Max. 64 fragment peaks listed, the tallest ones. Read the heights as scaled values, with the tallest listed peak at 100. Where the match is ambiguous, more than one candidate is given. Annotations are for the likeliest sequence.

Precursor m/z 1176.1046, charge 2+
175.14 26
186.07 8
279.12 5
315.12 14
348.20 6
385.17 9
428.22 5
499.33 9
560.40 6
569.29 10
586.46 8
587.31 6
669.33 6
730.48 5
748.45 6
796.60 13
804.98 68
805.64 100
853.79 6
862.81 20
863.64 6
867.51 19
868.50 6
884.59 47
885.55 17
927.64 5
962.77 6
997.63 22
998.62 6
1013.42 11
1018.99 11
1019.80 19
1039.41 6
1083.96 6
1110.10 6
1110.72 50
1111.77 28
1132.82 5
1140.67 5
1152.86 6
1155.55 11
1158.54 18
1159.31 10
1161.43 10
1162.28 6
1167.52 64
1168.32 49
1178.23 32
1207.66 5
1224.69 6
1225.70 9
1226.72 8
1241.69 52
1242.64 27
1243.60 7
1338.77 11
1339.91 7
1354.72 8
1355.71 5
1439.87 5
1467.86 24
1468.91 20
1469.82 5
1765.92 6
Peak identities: [(175.14, "y1 +R"), (586.46, "y5"), (730.48, "y7 +GS"), (884.59, "y9 +PG"), (997.63, "y10 +L"), (1110.72, "y11 +I"), (1225.70, "y12 +D"), (1338.77, "y13 +L"), (804.98, "y15^2+ +NR"), (862.81, "y16^2+ +D"), (962.77, "y18^2+ +AE"), (1018.99, "y19^2+ +L"), (1140.67, "y21^2+ +NE"), (186.07, "b2 +AN"), (315.12, "b3 +E"), (428.22, "b4 +L"), (499.33, "b5 +A"), (1013.42, "b9"), (1241.69, "b11 +LD"), (1354.72, "b12 +I"), (1467.86, "b13 +L"), (1765.92, "b17"), (569.29, "y5-17"), (867.51, "y9-17"), (1207.66, "y12-18"), (1224.69, "b11-17"), (1439.87, "a13"), (1167.52, "prec-18^2+"), (868.50, "y9-17 iso1"), (885.55, "y9 iso1"), (998.62, "y10 iso1"), (1111.77, "y11 iso1"), (1226.72, "y12 iso1"), (1242.64, "b11 iso1"), (1339.91, "y13 iso1"), (1355.71, "b12 iso1"), (1468.91, "b13 iso1")]
Potential peptides:
1. ANELAEDNRLDILPGGSPNSLR (prob. 0.99)
Chemical formula: C98H163N31O36
Monoisotopic mass: 2350.1877 Da
Bonds covered: 15 of 21
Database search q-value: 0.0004
Observed mass: 2350.195 Da
Residues whose order the peaks leave open: N8-R9, P14-G15, G16-S17, P18-L21

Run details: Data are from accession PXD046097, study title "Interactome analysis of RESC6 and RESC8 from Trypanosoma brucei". The sample derives from Trypanosoma brucei. Sample conditions: strain: procyclic form 29-13; material: mitochondrial extract; extract: streptavidin pulldown of biotinylated proteins; genotype: RESC8-TurboID, RESC14 RNAi. Enzyme: trypsin. Note that the data were acquired on Orbitrap Fusion Lumos with HCD fragmentation. Fragment m/z values are accurate only to about 0.5.